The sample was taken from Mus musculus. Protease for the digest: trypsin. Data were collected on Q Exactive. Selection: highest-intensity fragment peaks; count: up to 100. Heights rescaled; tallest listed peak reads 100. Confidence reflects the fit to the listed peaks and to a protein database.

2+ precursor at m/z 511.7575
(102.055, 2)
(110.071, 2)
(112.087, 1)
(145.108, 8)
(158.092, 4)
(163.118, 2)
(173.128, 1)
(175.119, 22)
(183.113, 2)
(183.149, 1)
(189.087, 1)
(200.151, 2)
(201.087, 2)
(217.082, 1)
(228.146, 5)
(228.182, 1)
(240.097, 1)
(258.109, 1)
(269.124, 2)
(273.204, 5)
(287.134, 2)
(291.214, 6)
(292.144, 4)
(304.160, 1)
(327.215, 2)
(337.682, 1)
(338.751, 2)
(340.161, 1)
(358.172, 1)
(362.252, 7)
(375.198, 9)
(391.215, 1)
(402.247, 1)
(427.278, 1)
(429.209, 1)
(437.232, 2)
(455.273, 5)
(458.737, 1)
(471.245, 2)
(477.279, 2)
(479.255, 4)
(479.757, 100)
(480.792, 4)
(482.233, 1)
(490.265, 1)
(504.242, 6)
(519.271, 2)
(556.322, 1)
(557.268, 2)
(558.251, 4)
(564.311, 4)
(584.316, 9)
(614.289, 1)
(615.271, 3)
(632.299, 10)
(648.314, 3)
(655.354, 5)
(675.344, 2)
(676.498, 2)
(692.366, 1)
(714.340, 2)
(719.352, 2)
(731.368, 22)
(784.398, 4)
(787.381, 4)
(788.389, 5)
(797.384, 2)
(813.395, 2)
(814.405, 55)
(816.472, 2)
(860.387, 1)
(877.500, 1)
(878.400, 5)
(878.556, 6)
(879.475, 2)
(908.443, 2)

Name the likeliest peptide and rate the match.
(itraq4)-M(ox)VQEAER
How sure: 99%
Other candidates: none close

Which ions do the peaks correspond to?
- 102.06: imm E
- 112.09: imm R-NH3
- 145.11: whole tag
- 158.09: y1-NH3
- 175.12: y1
- 287.13: y2-NH3
- 292.14: b1
- 304.16: y2
- 327.22: b2-CH4SO
- 358.17: y3-NH3
- 375.20: y3
- 391.22: b2
- 455.27: b3-CH4SO
- 479.76: prec-CH4SO 2+
- 504.24: y4
- 519.27: b3
- 584.32: b4-CH4SO
- 614.29: y5-H2O
- 615.27: y5-NH3
- 632.30: y5
- 648.31: b4
- 655.35: b5-CH4SO
- 714.34: y6-NH3
- 719.35: b5
- 731.37: y6
- 784.40: b6-CH4SO

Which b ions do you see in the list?
b1, b2, b3, b4 and b5.

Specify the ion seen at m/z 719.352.
m/z 719.352 is identified as b5, representing the first 5 residues (MVQEA), charge 1+.

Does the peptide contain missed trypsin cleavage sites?
No, none.

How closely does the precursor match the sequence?
The calculated m/z comes out at 511.7565, for an error of +2.0 ppm.